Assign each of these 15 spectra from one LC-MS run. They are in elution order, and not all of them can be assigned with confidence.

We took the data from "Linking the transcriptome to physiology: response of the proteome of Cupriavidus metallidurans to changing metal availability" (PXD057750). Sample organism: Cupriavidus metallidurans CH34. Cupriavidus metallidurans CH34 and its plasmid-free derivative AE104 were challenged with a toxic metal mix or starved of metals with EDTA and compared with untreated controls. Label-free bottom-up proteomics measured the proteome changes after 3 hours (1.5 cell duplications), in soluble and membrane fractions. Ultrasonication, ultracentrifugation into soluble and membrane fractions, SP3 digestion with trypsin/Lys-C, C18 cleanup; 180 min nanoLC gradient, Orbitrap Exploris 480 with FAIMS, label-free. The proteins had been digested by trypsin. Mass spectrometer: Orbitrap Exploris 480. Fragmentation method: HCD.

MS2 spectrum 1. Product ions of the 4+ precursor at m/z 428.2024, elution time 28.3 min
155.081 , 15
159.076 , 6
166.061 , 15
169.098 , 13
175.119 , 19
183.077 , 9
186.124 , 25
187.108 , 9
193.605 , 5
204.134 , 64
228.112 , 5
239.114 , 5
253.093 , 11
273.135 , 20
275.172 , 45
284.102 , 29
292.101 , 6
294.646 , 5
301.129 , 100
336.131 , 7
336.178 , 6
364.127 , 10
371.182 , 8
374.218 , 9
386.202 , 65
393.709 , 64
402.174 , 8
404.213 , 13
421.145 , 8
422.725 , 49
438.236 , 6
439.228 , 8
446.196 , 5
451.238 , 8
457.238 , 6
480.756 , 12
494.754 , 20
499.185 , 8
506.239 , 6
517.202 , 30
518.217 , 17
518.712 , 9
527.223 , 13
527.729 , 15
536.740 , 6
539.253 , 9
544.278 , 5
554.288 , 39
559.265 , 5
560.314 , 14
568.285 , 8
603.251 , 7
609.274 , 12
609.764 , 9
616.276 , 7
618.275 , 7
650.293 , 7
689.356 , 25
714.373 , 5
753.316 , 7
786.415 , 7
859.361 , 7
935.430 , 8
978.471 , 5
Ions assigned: y2-18 186.12, y2-17 187.11, y4-18^2 193.61, y2 204.13, int(HT) 239.11, int(DH) 253.09, a2 273.14, y3 275.17, b2 301.13, y4-18 386.20, b3 402.17, y4 404.21, y5-18 457.24, b4-18 499.19, b4 517.20, b9-18^2 518.22, b9-17^2 518.71, b9^2 527.22, b9^2 iso1 527.73, y11-17^2 539.25, y6 544.28, b11-18^2 609.27, b11-17^2 609.76, b5 616.28, b11^2 618.28, y8 714.37, b7 859.36
Candidate: YHTDVQDHGLS[-18.0106]AEAGK 70%; or YHTDVQDHGLSAE[-18.0106]AGK 10%
Source protein: Glutamate synthase [NADPH] large chain (gltB, Q1LI91)
Measured neutral mass: 1708.780 Da

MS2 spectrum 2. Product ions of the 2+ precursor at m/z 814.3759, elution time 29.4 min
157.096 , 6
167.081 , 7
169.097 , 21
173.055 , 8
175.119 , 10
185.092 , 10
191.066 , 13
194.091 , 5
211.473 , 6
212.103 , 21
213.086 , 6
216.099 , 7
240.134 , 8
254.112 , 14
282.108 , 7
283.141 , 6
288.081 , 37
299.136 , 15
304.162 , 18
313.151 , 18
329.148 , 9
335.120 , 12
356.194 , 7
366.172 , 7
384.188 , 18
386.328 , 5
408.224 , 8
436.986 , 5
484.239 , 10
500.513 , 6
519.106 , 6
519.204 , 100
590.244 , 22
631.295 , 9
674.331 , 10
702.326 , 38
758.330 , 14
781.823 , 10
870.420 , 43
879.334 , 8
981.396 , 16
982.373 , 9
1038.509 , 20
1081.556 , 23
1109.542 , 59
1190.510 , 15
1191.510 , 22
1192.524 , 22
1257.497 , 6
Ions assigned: int(PS-28) 157.10, int(PS-18) 167.08, int(AP) 169.10, y2-18 173.06, int(PS) 185.09, y2 191.07, int(GPG) 212.10, int(AAP) 240.13, int(GPGA) 283.14, y4 335.12, int(PAPAA) 408.22, b12^2 484.24, y6 519.20, y7 590.24, b8 631.30, a9 674.33, b9 702.33, y9 758.33, b11 870.42, b13 1038.51, a14 1081.56, b14 1109.54
Candidate: HGPGGPGAAPAPAAPSSGGN[+0.9840] 90%
Molecular formula: C68H102N22O25
Error: -0.9 ppm
Bonds covered: 8 of 19
Source protein: Ca2+ sensor (EF-Hand superfamily) (Rmet_3380, Q1LHX4)
Measured neutral mass: 1626.737 Da

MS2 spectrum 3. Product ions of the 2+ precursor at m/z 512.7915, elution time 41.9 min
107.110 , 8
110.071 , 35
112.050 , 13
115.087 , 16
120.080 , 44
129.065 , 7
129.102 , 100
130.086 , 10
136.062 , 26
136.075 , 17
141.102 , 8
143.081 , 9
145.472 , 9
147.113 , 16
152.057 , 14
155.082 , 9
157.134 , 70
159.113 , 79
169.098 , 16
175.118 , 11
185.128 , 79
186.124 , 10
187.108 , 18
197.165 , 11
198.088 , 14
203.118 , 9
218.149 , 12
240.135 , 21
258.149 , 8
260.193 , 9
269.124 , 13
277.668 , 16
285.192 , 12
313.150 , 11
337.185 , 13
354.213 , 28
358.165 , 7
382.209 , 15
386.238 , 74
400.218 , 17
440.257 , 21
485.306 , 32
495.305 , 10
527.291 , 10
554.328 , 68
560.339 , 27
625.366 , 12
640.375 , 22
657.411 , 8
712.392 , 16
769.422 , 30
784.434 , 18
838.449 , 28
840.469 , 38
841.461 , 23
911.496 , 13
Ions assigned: y1-18 129.10, y1-17 130.09, y1 147.11, a2 157.13, b2 185.13, y2 218.15, int(APA) 240.14, y6^2 277.67, int(GSAP) 313.15, int(APAP) 337.19, b5-18 382.21, y4 386.24, b5 400.22, y5-17 440.26, y6 554.33, y7 625.37, y8 712.39, y9 769.42, y10 840.47, y11 911.50
Candidate: LAAGSAPAPAAK 99%
Molecular formula: C45H77N13O14
Error: -2.8 ppm
Bonds covered: 9 of 11
Source protein: Dihydrolipoyllysine-residue succinyltransferase component of 2-oxoglutarate dehydrogenase complex (sucB, Q1LLP8)
Measured neutral mass: 1023.568 Da

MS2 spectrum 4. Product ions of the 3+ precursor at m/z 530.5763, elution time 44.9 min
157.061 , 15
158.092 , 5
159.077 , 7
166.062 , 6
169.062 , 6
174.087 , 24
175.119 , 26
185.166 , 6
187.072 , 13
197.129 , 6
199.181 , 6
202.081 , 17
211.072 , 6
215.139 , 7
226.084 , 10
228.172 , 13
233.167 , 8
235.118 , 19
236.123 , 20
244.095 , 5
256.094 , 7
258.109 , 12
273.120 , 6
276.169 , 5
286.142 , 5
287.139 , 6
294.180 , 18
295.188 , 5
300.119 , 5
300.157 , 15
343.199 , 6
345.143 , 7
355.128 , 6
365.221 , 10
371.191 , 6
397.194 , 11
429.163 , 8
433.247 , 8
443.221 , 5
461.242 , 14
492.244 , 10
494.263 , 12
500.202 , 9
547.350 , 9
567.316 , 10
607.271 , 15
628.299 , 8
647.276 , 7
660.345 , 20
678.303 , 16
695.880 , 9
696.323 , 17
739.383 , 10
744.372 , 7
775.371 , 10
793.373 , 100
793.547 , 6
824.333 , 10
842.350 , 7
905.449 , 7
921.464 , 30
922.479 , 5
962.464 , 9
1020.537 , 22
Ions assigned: y1-17 158.09, y1 175.12, a2 233.17, y2 276.17, y4 492.24, y5 607.27, y6 678.30, y8 905.45, y9 962.46
Candidate: LFDDHGNIAN[+0.9840]ESTR 85%
Molecular formula: C66H100N20O26
Error: -2.9 ppm
Bonds covered: 7 of 13
Source protein: NADPH-dependent FMN reductase (Rmet_2021, Q1LLS6)
Measured neutral mass: 1588.707 Da

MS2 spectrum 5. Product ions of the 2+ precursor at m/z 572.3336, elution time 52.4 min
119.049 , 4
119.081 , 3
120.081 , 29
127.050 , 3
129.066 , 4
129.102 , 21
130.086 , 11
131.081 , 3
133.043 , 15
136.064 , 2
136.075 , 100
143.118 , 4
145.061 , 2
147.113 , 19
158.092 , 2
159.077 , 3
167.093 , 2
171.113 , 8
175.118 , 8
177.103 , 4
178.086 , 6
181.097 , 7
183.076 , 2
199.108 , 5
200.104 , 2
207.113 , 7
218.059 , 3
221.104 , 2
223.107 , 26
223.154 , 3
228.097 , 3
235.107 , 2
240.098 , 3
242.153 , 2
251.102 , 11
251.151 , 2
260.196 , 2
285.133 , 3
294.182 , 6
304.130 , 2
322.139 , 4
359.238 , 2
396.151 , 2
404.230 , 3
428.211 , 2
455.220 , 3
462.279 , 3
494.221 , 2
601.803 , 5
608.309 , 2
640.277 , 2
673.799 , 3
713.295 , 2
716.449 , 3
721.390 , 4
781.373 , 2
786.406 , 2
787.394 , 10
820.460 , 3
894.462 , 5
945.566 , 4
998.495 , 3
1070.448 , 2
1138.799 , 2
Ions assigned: y1-18 129.10, y1-17 130.09, y1 147.11, a2 171.11, b2-18 181.10, b2 199.11, y2 260.20, b4 428.21, y6 716.45, y8 945.57
Candidate: TPTQTEIIIK 60%
Measured neutral mass: 1142.653 Da

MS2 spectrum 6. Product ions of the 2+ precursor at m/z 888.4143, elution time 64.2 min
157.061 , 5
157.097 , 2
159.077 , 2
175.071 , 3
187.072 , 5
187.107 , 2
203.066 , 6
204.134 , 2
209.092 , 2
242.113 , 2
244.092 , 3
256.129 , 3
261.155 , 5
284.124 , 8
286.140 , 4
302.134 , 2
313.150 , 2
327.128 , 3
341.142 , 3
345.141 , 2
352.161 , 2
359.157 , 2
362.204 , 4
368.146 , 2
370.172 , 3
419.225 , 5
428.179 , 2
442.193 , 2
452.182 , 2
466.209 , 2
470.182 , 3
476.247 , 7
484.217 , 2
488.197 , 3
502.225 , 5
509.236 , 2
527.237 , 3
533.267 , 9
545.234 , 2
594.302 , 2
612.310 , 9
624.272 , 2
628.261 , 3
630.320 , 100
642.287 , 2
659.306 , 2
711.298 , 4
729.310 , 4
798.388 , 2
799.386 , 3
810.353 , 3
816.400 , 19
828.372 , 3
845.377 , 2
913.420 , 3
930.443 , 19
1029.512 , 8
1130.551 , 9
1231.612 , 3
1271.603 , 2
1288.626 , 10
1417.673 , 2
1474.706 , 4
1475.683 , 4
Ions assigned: int(VG) 157.10, int(GT) 159.08, a2 175.07, int(GE) 187.07, y2-17 187.11, b2 203.07, y2 204.13, int(GEG) 244.09, y3 261.16, b3-18 284.12, int(VGE) 286.14, b3 302.13, b4-18 341.14, int(GEGT) 345.14, b4 359.16, y4 362.20, int(PGGGT) 370.17, y5 419.23, y6 476.25, b5 488.20, y7 533.27, y8-18 612.31, b7-18 628.26, y8 630.32, b8-18 729.31, y9-18 798.39, y9 816.40, b9-18 828.37, y10-17 913.42, y10 930.44, y11 1029.51, y12 1130.55, y13 1231.61, y14-17 1271.60, y14 1288.63, y15 1417.67
Candidate: N[+0.9840]SVGEGTTVNWPGGGTGGK 99%
Molecular formula: C74H114N22O29
Error: +1.0 ppm
Bonds covered: 16 of 18
Source protein: Phosphate-binding protein PstS (pstS, Q1LLB2)
Measured neutral mass: 1774.814 Da

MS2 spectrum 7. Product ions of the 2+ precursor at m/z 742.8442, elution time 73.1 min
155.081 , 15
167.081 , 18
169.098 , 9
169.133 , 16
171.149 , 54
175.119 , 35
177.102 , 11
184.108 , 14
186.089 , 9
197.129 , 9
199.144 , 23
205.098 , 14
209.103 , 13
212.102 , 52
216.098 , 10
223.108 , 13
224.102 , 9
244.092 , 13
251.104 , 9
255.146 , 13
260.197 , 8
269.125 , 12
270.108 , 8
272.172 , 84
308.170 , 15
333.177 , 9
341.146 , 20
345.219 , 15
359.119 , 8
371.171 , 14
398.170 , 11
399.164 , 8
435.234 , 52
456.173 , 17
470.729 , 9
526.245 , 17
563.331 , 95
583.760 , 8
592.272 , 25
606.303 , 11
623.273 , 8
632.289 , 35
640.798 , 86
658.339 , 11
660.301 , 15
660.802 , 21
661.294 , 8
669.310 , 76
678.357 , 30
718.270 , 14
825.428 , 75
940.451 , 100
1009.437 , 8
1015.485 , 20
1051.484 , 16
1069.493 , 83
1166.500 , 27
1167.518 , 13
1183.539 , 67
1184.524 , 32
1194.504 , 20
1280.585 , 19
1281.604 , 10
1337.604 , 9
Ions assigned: int(GP) 155.08, y1 175.12, a2 177.10, int(PN-28) 184.11, b2 205.10, int(PN) 212.10, int(NE-28) 216.10, int(NE) 244.09, y2-17 255.15, int(GPN) 269.13, y2 272.17, int(PNE) 341.15, int(NED) 359.12, int(GPNE) 398.17, b4-17 399.16, y3 435.23, int(PNED) 456.17, y7^2 470.73, y8-18^2 526.25, y4 563.33, y9-17^2 583.76, y9^2 592.27, y10-17^2 632.29, y10^2 640.80, y11-18^2 660.30, y11-17^2 660.80, y11^2 669.31, y5 678.36, int(PNEDFD) 718.27, y6 825.43, y7 940.45, y8-18 1051.48, y8 1069.49, y9-17 1166.50, y9 1183.54, y10 1280.59, y11 1337.60
Candidate: FGPNEDFDKYPR 99%
Molecular formula: C68H93N17O21
Error: +0.4 ppm
Bonds covered: 11 of 11
Source protein: Pantothenate synthetase (panC, Q1LJM9)
Measured neutral mass: 1483.674 Da

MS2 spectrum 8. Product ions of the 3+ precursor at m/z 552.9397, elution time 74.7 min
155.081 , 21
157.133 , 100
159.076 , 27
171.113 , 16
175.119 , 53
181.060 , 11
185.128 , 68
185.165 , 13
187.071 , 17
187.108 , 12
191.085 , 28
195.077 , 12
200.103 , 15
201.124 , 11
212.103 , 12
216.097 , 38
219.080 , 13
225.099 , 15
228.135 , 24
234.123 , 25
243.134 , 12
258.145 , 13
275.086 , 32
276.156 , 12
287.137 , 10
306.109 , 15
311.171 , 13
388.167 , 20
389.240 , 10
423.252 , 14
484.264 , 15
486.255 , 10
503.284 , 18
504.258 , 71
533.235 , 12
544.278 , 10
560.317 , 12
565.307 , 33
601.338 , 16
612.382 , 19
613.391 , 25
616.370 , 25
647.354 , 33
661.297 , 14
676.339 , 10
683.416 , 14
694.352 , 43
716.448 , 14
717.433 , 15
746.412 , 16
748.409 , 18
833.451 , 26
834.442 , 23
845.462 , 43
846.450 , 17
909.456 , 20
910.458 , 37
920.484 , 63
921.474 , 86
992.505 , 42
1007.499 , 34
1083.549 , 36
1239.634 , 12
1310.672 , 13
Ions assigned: a2 191.09, b2 219.08, y3 423.25, y4 560.32, y5 647.35, y6 746.41, y7 833.45, y8 920.48, y9 1083.55, y11 1239.63, y12 1310.67
Candidate: MSQAGVYSSVSHYLK 99%
Molecular formula: C73H113N19O23S
Error: -0.3 ppm
Bonds covered: 10 of 14
Source protein: ABC-type transporter, periplasmic component possible urea/short-chain amide ABC transporter up with Au (Rmet_1640, Q1LMV3)
Measured neutral mass: 1655.797 Da

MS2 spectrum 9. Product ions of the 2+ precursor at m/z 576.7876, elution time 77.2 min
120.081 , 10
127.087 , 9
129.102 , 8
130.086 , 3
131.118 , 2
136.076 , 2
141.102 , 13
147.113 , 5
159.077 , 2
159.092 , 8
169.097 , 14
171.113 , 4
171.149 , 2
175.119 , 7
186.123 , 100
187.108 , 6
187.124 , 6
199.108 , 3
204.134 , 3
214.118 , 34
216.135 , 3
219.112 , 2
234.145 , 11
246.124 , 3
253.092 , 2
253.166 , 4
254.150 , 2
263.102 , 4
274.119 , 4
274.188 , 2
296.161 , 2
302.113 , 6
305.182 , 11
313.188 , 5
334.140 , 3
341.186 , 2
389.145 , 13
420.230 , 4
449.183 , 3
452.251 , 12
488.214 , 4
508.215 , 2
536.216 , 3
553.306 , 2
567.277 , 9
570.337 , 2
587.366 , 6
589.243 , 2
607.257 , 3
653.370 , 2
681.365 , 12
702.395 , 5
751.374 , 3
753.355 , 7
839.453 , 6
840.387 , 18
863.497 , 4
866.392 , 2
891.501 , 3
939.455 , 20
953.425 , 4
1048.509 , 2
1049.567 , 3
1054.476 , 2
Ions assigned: imm F 120.08, y1-18 129.10, y1-17 130.09, y1 147.11, int(AS) 159.08, imm W 159.09, int(VS-18) 169.10, a2 186.12, int(VS) 187.11, b2 214.12, y2-18 216.14, int(FA) 219.11, y2 234.15, int(SW-28) 246.12, int(DF) 263.10, int(SW) 274.12, b3-17 296.16, int(WD) 302.11, y3 305.18, b3 313.19, int(DFA) 334.14, int(SWD) 389.15, int(WDF) 449.18, y4 452.25, int(VSWD) 488.21, int(SWDF) 536.22, y5 567.28, y6 753.36, y7 840.39, y8 939.46
Candidate: NVVSWDFASK 99%
Molecular formula: C53H77N13O16
Error: -0.4 ppm
Bonds covered: 8 of 9
Source protein: Superoxide dismutase (sodB, Q1LR01)
Measured neutral mass: 1151.561 Da

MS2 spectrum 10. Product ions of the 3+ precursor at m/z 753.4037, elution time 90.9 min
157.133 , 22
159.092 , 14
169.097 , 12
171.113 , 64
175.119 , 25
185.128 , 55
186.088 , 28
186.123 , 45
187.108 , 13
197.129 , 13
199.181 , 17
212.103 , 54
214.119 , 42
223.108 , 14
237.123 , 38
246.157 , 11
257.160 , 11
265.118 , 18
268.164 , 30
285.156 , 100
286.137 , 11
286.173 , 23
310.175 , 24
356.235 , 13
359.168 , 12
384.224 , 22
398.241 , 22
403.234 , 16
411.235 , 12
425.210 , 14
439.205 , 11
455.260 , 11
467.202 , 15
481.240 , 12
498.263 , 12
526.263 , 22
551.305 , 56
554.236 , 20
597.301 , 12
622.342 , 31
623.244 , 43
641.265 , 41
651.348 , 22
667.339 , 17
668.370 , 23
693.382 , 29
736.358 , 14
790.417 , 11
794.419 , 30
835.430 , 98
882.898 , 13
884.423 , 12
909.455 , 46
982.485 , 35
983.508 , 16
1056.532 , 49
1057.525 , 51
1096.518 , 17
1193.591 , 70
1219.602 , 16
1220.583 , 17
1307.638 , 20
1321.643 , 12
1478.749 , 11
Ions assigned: a2 186.12, b2 214.12, a3 257.16, b3 285.16, y2 310.18, int(PNF) 359.17, int(VANV) 384.22, int(ANVI) 398.24, y3 425.21, b5-17 481.24, b5 498.26, y10^2 597.30, y8 982.49, b20^2 1056.53, y10 1193.59
Candidate: NVANVANVIAVNPNFPAKDYK 85%
Molecular formula: C102H160N28O30
Error: +1.7 ppm
Bonds covered: 8 of 20
Source protein: Extra-cytoplasmic Solute Receptor protein (bug, Q1LR19)
Measured neutral mass: 2257.189 Da

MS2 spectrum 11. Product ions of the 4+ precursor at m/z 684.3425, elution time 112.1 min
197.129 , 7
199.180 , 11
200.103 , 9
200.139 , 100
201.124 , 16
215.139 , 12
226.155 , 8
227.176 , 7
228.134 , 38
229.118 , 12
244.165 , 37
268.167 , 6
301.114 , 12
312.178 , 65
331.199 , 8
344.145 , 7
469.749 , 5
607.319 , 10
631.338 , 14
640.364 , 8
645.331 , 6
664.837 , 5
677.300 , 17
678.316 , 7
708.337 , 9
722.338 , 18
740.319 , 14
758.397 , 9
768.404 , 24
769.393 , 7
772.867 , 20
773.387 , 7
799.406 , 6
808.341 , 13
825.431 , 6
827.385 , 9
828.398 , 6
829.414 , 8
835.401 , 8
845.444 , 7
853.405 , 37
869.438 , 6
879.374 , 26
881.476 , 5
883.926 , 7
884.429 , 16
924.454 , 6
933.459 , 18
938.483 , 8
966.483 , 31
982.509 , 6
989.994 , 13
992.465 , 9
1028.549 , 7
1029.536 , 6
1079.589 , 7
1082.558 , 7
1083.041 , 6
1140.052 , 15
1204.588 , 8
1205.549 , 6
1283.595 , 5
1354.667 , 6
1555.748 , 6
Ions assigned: a2 200.14, int(VE-28) 201.12, b2 228.13, int(VE) 229.12, int(DGQ) 301.11, y2 312.18, int(VED) 344.15, y5 677.30, y12-18^2 740.32, y6 808.34, y13^2 827.39, b8 869.44, y7 879.37, y14^2 883.93, y15-18^2 924.45, y15^2 933.46, y16^2 989.99, y8 992.47, b18^2 1029.54, y18^2 1082.56, y19^2 1140.05, y20^2 1204.59
Candidate: [+57.0215]-AVVEDGQIVIRPMNYLAMSYDHR 55%
Measured neutral mass: 2733.341 Da

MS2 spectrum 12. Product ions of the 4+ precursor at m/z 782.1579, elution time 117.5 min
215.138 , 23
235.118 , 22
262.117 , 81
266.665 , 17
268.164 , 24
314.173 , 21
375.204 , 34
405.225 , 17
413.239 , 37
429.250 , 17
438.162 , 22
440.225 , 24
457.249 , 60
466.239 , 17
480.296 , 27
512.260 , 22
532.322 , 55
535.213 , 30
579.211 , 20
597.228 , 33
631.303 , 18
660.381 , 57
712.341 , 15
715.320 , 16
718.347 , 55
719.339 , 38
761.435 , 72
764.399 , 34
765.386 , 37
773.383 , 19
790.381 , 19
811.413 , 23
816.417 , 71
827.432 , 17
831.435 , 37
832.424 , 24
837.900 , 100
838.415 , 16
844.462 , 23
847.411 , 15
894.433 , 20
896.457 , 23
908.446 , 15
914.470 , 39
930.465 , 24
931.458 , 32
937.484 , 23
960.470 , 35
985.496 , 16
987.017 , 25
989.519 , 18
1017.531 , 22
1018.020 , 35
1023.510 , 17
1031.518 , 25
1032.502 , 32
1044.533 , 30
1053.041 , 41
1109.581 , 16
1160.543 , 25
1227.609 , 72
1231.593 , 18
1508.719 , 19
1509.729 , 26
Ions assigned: y4^2 266.67, int(LEA) 314.17, b4 413.24, int(APLF) 429.25, y4 532.32, y6 660.38, y7 761.44, b15^2 811.41, y8-64 844.46, b17^2 896.46, y18-18^2 914.47, b20^2 1017.53, b21-17^2 1044.53, b21^2 1053.04, b22^2 1109.58
Candidate: VLEAIAPEKDVDGFHVANAGALM[+15.9949]TGAPLFR 90%
Molecular formula: C140H221N37O42S
Error: +0.3 ppm
Bonds covered: 9 of 29
Source protein: Bifunctional protein FolD (folD, Q1LP48)
Measured neutral mass: 3124.602 Da

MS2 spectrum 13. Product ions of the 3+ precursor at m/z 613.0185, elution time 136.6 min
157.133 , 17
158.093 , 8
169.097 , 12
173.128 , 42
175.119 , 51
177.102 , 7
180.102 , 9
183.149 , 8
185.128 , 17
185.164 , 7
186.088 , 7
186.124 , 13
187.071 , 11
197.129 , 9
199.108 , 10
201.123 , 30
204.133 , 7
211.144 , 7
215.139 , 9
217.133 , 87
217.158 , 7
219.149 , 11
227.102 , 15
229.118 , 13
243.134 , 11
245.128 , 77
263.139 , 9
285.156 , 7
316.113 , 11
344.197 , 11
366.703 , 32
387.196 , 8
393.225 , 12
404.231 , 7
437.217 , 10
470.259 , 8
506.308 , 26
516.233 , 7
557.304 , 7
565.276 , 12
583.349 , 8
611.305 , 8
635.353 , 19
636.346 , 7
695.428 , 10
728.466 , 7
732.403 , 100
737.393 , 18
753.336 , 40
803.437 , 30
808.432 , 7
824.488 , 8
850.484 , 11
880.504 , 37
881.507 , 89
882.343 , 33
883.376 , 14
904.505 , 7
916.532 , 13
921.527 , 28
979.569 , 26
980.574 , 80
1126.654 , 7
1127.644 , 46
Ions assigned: y1-17 158.09, y1 175.12, y6^2 366.70, b3-17 387.20, y3 393.23, b3 404.23, y4 506.31, b5-17 557.30, y5 635.35, y6 732.40, b6 737.39, y7 803.44, b7 850.48, b8-17 904.51, y8 916.53, b8 921.53
Candidate: FAK[+57.0215]LGYLAIAPELFAR 45%; or [+57.0215]-FAKLGYLAIAPELFAR 25%
Measured neutral mass: 1836.034 Da

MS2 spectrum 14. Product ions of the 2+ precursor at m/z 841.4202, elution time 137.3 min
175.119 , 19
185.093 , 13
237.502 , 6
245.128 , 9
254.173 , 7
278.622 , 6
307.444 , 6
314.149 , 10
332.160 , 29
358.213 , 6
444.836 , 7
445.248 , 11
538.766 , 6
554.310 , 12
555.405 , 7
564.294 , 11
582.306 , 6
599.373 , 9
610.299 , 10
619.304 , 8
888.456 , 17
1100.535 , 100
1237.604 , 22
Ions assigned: y1 175.12, b2 185.09, int(PF) 245.13, b3-18 314.15, b3 332.16, int(PFL) 358.21, b4 445.25, a5 554.31, b5-18 564.29, b5 582.31, y10-18^2 610.30, y10^2 619.30, y7 888.46, y9 1100.54, y10 1237.60
Candidate: SPFLHPDEAVWLDR 90%
Molecular formula: C78H112N20O22
Error: -0.1 ppm
Bonds covered: 6 of 13
Source protein: tRNA and rRNA cytosine-C5-methylase (sun1, Q1LJC6)
Measured neutral mass: 1680.826 Da

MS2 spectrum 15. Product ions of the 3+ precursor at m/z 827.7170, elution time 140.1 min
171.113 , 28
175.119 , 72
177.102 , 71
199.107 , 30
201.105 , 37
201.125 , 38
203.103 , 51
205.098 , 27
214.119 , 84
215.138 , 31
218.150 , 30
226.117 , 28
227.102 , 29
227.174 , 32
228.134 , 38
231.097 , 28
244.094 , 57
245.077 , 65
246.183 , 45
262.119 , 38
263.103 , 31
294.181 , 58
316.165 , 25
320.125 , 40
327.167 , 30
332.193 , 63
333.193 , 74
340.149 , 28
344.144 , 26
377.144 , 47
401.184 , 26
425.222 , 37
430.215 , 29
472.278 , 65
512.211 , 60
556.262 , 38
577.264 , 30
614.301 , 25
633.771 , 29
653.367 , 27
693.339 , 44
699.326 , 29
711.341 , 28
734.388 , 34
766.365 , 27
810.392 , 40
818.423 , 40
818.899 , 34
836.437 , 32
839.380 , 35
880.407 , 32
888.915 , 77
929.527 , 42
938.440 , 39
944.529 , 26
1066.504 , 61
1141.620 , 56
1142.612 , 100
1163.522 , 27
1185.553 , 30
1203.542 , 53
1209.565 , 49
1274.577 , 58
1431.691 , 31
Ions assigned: b3 214.12, int(GVA) 228.13, int(GGF) 262.12, y2 294.18, int(GFD) 320.13, int(DEV) 344.14, int(GGFD) 377.14, y3 425.22, y4 556.26, y13^2 766.37, y16-17^2 880.41, y16^2 888.92, y17^2 938.44, y8 1066.50, y9-18 1185.55, y9 1203.54, y10 1274.58
Candidate: VGGFDEVSGTTGVAHMLEHMMFK via the M+1 peak 90%
Molecular formula: C108H166N28O33S3
Bonds covered: 10 of 22
Source protein: Peptidase M16-like protein (Zn-dependent peptidase) (Rmet_0282, Q1LRQ8)
Measured neutral mass: 2480.129 Da (M+1 peak)